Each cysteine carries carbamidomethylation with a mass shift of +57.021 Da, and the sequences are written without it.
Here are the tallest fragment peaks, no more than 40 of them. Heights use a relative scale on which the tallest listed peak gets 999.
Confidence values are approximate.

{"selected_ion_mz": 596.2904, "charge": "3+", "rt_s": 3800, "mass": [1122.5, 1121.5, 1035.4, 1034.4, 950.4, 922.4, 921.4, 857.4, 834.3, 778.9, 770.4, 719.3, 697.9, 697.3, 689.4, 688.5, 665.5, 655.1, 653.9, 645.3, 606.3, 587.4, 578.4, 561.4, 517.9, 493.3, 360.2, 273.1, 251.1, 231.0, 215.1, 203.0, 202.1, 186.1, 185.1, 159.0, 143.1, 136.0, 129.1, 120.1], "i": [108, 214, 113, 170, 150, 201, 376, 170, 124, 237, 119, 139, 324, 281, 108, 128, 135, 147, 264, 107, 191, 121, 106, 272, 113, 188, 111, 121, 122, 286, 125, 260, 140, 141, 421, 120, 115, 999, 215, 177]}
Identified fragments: y1-H2O = 129.1; Imm-Y = 136.0; b2 = 231.0; y6^2+ = 360.2; y4 = 493.3; y9^2+ = 517.9; y10^2+ = 561.4; y5 = 606.3; y12^2+ = 653.9; y13^2+ = 697.3; y6 = 719.3; y14^2+ = 778.9; y7 = 834.3; y8 = 921.4; y8 M+1 = 922.4; y9 = 1034.4; y9 M+1 = 1035.4; y10 = 1121.5; y10 M+1 = 1122.5
Putative peptide: DDYSNASLSDILAM(ox)KK 0.99
Modifications: oxidation on M14
Chemical formula: C75H123N19O29S
Calculated monoisotopic mass: 1785.8455 Da
Intensity explained: 58%
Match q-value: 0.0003
From protein: Uncharacterized protein (A0A913WUE9)
Location: 416-431
Organism: Exaiptasia diaphana

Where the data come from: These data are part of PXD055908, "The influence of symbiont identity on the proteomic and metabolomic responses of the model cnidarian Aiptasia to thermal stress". Material from Exaiptasia diaphana was analysed. Experimental condition: material: host tissue fraction (symbionts removed). Enzyme used for proteolysis: trypsin. Fragmentation by HCD; spectra measured on Orbitrap Fusion Lumos. MS2 resolution: low (0.5 m/z tolerance).